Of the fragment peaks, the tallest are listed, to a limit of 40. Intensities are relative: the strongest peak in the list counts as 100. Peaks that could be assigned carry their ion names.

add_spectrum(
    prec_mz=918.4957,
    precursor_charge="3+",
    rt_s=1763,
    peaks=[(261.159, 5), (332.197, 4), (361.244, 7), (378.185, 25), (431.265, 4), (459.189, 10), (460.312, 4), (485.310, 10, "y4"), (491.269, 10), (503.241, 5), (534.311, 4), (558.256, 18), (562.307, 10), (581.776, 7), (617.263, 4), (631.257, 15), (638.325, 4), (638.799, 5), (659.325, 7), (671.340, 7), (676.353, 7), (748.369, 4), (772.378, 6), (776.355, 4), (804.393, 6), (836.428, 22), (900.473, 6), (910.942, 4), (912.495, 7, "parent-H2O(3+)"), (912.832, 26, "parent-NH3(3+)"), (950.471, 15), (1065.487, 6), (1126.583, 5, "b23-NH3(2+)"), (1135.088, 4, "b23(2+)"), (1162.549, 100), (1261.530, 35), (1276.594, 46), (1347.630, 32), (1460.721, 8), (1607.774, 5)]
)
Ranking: {"QAVENDVHVVGASSLAAGHLTLVPQLK": "low, 60%", "none of these": "low, 40%"}
Observed mass: 2752.465 Da
Looks chimeric with: MVFLANPDNPTGTAFSR/2 at m/z 919.45, with b3 378.19, b4 491.27, b5 562.31, y6 638.33, b6 676.35, y8 836.43, y9 950.47, y11 1162.55, y12 1276.59, y13 1347.63, y14 1460.72, y15 1607.77

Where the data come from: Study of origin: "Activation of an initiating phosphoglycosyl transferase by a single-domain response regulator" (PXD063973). The sample comes from Myxococcus xanthus DK 1622. Conditions of this sample: strain: DK1622 background; material: cells. The digestion used trypsin. Fragmentation: HCD; instrument: Orbitrap Exploris 480.